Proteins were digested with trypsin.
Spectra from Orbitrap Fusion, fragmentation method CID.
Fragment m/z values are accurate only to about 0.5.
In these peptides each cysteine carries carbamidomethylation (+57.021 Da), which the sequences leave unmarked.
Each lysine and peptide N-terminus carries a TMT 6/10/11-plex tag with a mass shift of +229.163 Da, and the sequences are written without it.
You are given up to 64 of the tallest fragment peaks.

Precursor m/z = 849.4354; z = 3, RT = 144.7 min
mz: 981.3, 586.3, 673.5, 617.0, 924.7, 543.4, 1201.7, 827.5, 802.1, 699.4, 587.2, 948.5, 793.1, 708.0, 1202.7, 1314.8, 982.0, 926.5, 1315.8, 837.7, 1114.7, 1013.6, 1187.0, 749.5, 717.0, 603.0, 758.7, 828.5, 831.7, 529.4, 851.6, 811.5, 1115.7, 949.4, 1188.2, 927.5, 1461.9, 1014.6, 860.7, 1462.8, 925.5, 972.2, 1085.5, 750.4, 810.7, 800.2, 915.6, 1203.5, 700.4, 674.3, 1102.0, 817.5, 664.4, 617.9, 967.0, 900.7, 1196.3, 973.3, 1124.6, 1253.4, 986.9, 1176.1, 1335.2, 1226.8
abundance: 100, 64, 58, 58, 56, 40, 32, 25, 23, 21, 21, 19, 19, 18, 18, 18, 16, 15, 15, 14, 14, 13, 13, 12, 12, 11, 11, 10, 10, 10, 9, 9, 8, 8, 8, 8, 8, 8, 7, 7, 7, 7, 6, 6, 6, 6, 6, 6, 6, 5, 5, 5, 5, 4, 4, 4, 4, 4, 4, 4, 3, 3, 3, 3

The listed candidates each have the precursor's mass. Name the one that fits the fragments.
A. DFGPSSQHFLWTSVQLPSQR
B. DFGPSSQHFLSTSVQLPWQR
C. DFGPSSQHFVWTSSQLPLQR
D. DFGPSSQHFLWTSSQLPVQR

DFGPSSQHFLSTSVQLPWQR, choice B. b and y ions matched in the spectrum: 13 for A, 22 for B, 9 for C and 13 for D.

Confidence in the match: secure
Fragment assignments: 586.3: y4, 699.4: y5, 827.5: y6, 926.5: y7, 1013.6: y8, 1114.7: y9, 1201.7: y10, 1314.8: y11, 1461.9: y12, 800.2: y13^2, 948.5: b7, 1085.5: b8, 543.4: b8^2, 617.0: b9^2, 673.5: b10^2, 717.0: b11^2, 860.7: b14^2, 924.7: b15^2, 981.3: b16^2, 1187.0: b19^2, 664.4: b10-18^2, 708.0: b11-18^2, 758.7: b12-18^2, 802.1: b13-18^2, 851.6: b14-18^2, 915.6: b15-18^2, 587.2: y4+i, 700.4: y5+i, 828.5: y6+i, 927.5: y7+i, 949.4: b7+i, 1014.6: y8+i, 1115.7: y9+i, 1202.7: y10+i, 1315.8: y11+i, 1462.8: y12+i